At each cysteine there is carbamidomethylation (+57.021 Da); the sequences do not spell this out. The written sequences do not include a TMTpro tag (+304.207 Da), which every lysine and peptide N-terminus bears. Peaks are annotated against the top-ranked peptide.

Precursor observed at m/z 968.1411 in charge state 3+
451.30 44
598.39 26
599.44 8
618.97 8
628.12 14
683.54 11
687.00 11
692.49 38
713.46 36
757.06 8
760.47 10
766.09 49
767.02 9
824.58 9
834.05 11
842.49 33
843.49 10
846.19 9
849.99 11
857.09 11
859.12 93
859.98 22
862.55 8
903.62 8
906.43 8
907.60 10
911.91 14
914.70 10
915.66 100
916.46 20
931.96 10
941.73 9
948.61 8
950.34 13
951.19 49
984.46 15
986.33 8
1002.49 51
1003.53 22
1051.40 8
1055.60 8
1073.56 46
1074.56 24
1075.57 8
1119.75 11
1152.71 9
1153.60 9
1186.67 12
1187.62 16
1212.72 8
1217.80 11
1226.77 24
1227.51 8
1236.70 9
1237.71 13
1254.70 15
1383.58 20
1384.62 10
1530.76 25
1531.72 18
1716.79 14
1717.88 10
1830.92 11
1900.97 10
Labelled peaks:
451.30 y1
598.39 y2
599.44 y2 iso1
683.54 b9-H2O++
687.00 y8++
692.49 b9++
713.46 y3
757.06 b10-H2O++
760.47 y9++
766.09 b10++
842.49 y4
843.49 y4 iso1
849.99 b11-H2O++
859.12 b11++
906.43 b12-H2O++
915.66 b12++
951.19 b13++
984.46 y5-H2O
1002.49 y5
1003.53 y5 iso1
1055.60 y6-H2O
1073.56 y6
1074.56 y6 iso1
1186.67 y7
1217.80 b17-H2O++
1226.77 b17++
1236.70 b8-H2O
1254.70 b8
1383.58 b9
1384.62 b9 iso1
1530.76 b10
1531.72 b10 iso1
1716.79 b11
1717.88 b11 iso1
1900.97 b13
Top hit: TEFSEENIEFWIACEDFK
How sure: 50%
Next best: TEFSEENLEFWLACEDFK [50%]
Leucine and isoleucine cannot be told apart here.
Neutral mass: 2901.401 Da

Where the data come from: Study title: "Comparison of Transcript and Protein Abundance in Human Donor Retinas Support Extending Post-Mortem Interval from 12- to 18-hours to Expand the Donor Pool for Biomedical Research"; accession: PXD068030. The sample was sourced from Homo sapiens. Sample conditions: material: retina (macular punch inferior to fovea); mixed in multiplex: post-mortem interval 12 h and 18 h, 7 donors; fraction: high pH fraction 25% acetonitrile. The digest was prepared with trypsin. Mass spectrometer Orbitrap Eclipse, fragmentation CID. Fragment m/z values are accurate only to about 0.5.